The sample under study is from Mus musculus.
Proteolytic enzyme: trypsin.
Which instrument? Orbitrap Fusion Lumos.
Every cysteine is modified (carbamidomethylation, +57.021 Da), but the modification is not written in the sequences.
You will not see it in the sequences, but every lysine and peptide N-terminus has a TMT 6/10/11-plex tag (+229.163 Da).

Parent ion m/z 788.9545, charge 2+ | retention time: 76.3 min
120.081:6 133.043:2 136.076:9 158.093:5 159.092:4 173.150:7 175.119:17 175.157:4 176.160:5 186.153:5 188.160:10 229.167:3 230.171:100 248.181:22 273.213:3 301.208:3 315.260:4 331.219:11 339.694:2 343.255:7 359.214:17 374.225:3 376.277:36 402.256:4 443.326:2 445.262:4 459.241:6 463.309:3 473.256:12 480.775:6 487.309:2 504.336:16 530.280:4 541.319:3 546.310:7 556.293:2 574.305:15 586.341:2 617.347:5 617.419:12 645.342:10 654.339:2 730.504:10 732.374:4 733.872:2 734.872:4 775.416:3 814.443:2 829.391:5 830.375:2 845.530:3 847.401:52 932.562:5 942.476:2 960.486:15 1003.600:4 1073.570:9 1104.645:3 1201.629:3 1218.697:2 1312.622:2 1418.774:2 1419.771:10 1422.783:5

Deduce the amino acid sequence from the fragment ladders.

Precursor m/z 788.9545 at 2+ works out to 1575.894 Da neutral mass.

For the y series, read from the C-terminus and start from water plus a proton (19.018):
y1 376.277: +357.259 = K(+229.16)
y2 504.336: +128.059 = Q
y3 617.419: +113.083 = L/I
y4 730.504: +113.085 = L/I
y5 845.530: +115.026 = D
y6 932.562: +87.032 = S
y7 1003.600: +71.038 = A
y8 1104.645: +101.045 = T
y9 1218.697: +114.052 = N
From: last y ion; to: whole peptide (MH+); difference: 358.20 = E with the terminal +229.16

Series: b; read from: N-terminus; start: a proton (1.007):
b1 359.214: +358.207 = E with the terminal +229.16
b2 473.256: +114.042 = N
b3 574.305: +101.049 = T
b4 645.342: +71.037 = A
b5 732.374: +87.032 = S
b6 847.401: +115.027 = D
b7 960.486: +113.085 = L/I
b8 1073.570: +113.084 = L/I
b9 1201.629: +128.059 = Q
From the final b ion to the whole peptide (MH+ minus water): 357.26 = K(+229.16)

With a calculated mass of 1575.887 Da, ENTASDILQK is the matched peptide. The masses do not tell L from I, so that choice is not read from the ladders.

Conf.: almost certain, 99%
Assignments: cleaved tag (230.171); a1 (331.219); b1 (359.214); y1 (376.277); a2 (445.262); b2 (473.256); y2-NH3 (487.309); y2 (504.336); a3 (546.310); b3-H2O (556.293); b3 (574.305); a4 (617.347); y3 (617.419); b4 (645.342); y4 (730.504); b5 (732.374); b6-H2O (829.391); b6-NH3 (830.375); y5 (845.530); b6 (847.401); y6 (932.562); b7-H2O (942.476); b7 (960.486); y7 (1003.600); b8 (1073.570); y8 (1104.645); b9 (1201.629); y9 (1218.697)